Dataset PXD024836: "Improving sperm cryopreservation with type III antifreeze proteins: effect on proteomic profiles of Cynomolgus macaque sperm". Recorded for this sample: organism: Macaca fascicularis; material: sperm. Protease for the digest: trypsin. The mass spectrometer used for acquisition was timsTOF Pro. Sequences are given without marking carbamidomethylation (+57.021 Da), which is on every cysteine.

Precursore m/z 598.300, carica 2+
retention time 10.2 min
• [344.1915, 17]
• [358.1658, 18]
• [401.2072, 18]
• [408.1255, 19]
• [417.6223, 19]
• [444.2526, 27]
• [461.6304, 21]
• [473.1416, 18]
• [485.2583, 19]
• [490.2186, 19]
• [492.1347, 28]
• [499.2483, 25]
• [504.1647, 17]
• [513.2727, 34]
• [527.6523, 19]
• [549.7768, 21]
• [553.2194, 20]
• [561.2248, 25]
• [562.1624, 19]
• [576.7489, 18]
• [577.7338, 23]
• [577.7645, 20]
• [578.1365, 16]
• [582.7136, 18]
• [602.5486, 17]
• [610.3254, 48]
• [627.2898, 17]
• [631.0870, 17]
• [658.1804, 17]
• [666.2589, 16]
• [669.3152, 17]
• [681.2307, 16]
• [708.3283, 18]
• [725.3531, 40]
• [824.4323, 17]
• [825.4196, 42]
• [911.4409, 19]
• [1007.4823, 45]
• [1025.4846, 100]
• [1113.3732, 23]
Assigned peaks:
- 610.3254: y(6)
- 725.3531: y(7)
- 824.4323: y(8)
- 911.4409: y(9)
- 1025.4846: y(11)
- 708.3283: y(7)-NH3
- 1007.4823: y(11)-H2O
What it could be:
1) GIGGSVDSGPPPR (0.90)
Share of listed intensity explained: 30%; Neutral mass: 1194.585 Da; Residues whose order the peaks leave open: G1-I2, S8-R13